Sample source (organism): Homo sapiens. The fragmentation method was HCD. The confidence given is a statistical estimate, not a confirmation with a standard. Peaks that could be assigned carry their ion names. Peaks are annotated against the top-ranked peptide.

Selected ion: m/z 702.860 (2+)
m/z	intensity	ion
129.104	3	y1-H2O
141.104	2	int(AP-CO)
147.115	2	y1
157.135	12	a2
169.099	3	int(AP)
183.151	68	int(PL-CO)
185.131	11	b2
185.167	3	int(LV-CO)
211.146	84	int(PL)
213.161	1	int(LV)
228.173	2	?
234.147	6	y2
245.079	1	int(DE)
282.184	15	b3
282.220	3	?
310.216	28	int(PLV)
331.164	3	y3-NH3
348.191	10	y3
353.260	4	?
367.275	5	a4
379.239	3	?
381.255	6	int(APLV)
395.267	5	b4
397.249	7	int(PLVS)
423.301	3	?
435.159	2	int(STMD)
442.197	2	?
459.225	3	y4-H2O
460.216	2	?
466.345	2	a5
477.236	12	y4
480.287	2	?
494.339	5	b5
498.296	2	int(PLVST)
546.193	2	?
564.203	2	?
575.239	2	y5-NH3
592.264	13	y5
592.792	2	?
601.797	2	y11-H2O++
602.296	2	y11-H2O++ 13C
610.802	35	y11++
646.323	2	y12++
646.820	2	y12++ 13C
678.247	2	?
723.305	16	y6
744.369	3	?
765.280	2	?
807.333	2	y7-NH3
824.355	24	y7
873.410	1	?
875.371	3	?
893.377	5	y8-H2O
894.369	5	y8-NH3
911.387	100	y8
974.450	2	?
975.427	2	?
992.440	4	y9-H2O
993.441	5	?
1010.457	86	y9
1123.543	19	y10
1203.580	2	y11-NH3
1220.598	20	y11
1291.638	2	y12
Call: IAPLVSTMDENSK
How sure: 0.99
Mods: none
Formula: C59H101N15O22S
Share of listed intensity explained: 94%
Protein match: Short/branched chain specific acyl-CoA dehydrogenase, mitochondrial (ACADSB, P45954)
Species: Homo sapiens
Precursor neutral mass: 1403.705 Da